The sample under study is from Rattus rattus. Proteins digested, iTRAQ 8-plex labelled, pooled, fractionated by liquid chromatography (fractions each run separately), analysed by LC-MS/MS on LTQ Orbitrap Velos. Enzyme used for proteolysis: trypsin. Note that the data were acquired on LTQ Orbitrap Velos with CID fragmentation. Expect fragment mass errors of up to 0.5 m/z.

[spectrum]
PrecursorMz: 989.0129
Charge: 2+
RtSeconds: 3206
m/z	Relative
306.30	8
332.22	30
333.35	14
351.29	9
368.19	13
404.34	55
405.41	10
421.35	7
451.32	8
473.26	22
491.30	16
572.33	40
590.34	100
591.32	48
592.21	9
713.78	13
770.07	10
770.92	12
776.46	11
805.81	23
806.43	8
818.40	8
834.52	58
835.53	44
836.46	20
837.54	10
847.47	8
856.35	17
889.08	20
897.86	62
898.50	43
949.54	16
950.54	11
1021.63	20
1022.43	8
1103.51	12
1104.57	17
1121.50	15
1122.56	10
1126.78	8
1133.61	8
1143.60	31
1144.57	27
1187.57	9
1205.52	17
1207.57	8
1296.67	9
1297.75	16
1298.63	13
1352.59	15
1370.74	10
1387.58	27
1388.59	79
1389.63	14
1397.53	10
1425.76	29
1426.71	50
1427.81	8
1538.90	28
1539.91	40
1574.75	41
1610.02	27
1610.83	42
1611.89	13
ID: [iTRAQ8plex]-VSVPFPDSYEIATTF
Match probability: 99%
PTMs: an iTRAQ 8-plex tag on the N-terminus
Molecular formula: C86[13C]7H137N18[15N]O28
Monoisotopic mass: 1976.0086 Da
Precursor error: +1.4 ppm
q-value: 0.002
Order not shown by the fragments: P4-F5, P6-S8, T13-F15
What each peak is:
  368.19 y(3)+
  404.34 b(1)+
  405.41 b(1)+ isotope
  421.35 y(4)-H2O+
  473.26 b(2)-H2O+
  491.30 b(2)+
  572.33 b(3)-H2O+
  590.34 b(3)+
  591.32 b(3)+ isotope
  806.43 a(5)+
  834.52 b(5)+
  1133.61 b(8)+
  1143.60 y(10)+
  1144.57 y(10)+ isotope
  1296.67 b(9)+
  1387.58 y(12)+
  1425.76 b(10)+
  1538.90 b(11)+
  1610.02 b(12)+